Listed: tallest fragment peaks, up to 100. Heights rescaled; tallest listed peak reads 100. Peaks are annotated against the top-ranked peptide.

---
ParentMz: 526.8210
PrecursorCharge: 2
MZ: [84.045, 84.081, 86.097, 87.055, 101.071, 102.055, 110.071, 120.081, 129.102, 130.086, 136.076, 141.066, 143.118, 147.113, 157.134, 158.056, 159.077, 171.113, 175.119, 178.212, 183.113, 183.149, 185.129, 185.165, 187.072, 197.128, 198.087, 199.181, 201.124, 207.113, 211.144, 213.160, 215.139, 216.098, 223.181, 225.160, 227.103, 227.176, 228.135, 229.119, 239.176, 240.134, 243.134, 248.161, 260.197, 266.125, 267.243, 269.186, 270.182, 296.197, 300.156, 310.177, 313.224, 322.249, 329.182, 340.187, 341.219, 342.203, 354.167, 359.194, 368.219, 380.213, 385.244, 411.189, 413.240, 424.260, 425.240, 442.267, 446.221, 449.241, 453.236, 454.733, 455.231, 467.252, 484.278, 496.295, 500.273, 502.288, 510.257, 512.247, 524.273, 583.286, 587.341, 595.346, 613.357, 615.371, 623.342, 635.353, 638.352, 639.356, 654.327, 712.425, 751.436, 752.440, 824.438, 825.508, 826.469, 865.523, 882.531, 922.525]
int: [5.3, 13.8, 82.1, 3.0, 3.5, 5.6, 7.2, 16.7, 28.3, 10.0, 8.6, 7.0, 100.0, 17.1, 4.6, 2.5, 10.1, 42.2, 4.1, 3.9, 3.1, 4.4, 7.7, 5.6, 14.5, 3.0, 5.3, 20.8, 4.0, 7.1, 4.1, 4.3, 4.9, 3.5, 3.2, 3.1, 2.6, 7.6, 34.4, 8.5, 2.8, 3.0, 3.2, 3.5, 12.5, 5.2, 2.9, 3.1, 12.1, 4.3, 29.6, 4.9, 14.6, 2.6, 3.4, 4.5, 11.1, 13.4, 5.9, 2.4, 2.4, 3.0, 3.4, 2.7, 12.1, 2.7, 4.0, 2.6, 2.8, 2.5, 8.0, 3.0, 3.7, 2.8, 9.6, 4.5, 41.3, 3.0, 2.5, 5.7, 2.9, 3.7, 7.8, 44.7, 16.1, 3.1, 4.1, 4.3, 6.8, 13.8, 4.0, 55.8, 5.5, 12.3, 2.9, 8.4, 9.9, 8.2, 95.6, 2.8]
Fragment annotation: 385.244 y3 +PRI | 613.357 y5 +DL | 825.508 y7 +VL | 882.531 y8 +G | 171.113 b1 +(+42.01)-K | 228.135 b2 +G | 368.219 y3-NH3 | 595.346 y5-H2O | 865.523 y8-NH3 | 310.177 b3-NH3 | 143.118 a1 | 270.182 int GVL | 342.203 int LDL | 84.081 immonium K-NH3 | 86.097 immonium L/I
Shortlist:
* (+42.01)-KGVLDLPRI, 80%
* (+42.01)-KGLVDLPRI, 5%
Measured neutral mass: 1051.627 Da

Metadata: The material is from Borreliella burgdorferi.